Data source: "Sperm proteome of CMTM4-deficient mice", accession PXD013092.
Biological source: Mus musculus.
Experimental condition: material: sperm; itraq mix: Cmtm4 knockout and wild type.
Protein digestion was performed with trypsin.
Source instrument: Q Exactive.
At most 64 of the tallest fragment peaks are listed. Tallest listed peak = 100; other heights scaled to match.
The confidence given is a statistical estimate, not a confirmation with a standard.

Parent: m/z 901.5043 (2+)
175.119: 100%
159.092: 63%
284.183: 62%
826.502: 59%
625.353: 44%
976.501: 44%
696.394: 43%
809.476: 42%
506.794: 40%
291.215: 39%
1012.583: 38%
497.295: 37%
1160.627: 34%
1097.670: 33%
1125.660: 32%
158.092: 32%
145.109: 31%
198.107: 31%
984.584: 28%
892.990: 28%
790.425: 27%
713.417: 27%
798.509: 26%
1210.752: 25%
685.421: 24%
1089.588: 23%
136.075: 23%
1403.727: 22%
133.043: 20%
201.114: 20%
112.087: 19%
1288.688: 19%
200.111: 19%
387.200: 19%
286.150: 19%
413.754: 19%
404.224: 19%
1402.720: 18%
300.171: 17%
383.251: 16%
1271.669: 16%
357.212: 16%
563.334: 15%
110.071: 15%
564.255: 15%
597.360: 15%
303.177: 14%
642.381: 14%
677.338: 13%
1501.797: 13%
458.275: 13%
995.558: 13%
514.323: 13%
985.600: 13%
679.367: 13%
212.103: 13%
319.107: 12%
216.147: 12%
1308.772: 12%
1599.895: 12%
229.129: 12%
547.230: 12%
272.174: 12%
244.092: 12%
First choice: [iTRAQ4plex]-RVNQAIWLLC[Carbamidomethyl]TGAR
Conf.: very strong
Modifications: an iTRAQ 4-plex tag on the N-terminus and carbamidomethylation on C10 | Precursor mass error: +2.1 ppm | Share of listed intensity explained: 76% | Backbone bonds with an ion: 12 of 13 | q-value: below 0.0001 | Organism: Mus musculus | Precursor neutral mass: 1800.994 Da
Fragment ions:
175.119	y1
303.177	y3
404.224	y4
564.255	y5
677.338	y6
790.425	y7
976.501	y8
1089.588	y9
1160.627	y10
1288.688	y11
1402.720	y12
1501.797	y13
514.323	b3
642.381	b4
713.417	b5
826.502	b6
1012.583	b7
506.794	b7^2
1125.660	b8
563.334	b8^2
158.092	y1-NH3
229.129	y2-NH3
286.150	y3-NH3
387.200	y4-NH3
547.230	y5-NH3
1271.669	y11-NH3
383.251	b2-NH3
497.295	b3-NH3
625.353	b4-NH3
696.394	b5-NH3
809.476	b6-NH3
995.558	b7-NH3
685.421	a5
798.509	a6
984.584	a7
1097.670	a8
892.990	precursor-NH3^2
272.174	internal IW-CO
300.171	internal IW
319.107	internal C[Carbamidomethyl]TG
112.087	Imm-R-NH3
133.043	Imm-C(cam)
159.092	Imm-W
145.109	whole tag
1403.727	y12 iso1